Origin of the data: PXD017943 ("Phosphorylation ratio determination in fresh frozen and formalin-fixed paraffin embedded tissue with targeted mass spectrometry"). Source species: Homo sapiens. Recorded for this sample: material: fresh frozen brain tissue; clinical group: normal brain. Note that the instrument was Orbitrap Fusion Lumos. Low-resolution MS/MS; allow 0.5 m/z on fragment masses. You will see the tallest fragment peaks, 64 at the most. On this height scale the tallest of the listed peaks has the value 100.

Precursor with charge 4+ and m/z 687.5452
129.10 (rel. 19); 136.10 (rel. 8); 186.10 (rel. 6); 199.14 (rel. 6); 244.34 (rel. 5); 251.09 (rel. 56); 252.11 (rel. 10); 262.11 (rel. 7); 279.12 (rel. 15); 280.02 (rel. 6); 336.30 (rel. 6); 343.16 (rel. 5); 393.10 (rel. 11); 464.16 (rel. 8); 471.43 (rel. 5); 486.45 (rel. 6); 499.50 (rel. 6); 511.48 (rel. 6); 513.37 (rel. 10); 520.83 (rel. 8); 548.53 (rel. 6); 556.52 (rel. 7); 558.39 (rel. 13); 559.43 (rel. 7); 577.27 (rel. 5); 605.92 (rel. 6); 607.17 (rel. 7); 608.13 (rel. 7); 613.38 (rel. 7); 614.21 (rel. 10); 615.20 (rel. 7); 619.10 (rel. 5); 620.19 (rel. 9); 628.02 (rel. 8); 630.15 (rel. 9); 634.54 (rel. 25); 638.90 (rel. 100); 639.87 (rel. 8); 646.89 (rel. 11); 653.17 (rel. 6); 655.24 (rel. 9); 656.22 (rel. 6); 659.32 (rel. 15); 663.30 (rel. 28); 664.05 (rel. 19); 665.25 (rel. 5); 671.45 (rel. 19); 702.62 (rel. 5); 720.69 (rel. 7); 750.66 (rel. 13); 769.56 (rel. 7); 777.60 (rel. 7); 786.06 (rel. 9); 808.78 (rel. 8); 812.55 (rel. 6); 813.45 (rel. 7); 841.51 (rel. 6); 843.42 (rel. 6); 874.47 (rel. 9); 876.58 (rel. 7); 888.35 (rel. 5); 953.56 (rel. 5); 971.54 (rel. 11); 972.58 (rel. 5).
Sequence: KANDESNEHSDVIDS[Phospho]QELSKVS[Phospho]R
Match confidence: 75%
Could also be: KANDESNEHSDVIDS[Phospho]QELS[Phospho]KVSR, probability 20%
From protein: Osteopontin (SPP1, P10451)
Location: 249-271
Species: Homo sapiens
Annotated peaks (first sequence):
| m/z | ion |
|---|---|
| 336.30 | y6-H3PO4(2+) |
| 343.16 | y3-H3PO4 |
| 471.43 | y4-H3PO4 |
| 558.39 | b5 or y5-H3PO4 |
| 614.21 | b11(2+) |
| 663.30 | prec-H3PO4(4+) |
| 671.45 | y6-H3PO4 |
| 812.55 | b15-H3PO4(2+) |
| 876.58 | b16-H3PO4(2+) |
| 888.35 | b8 |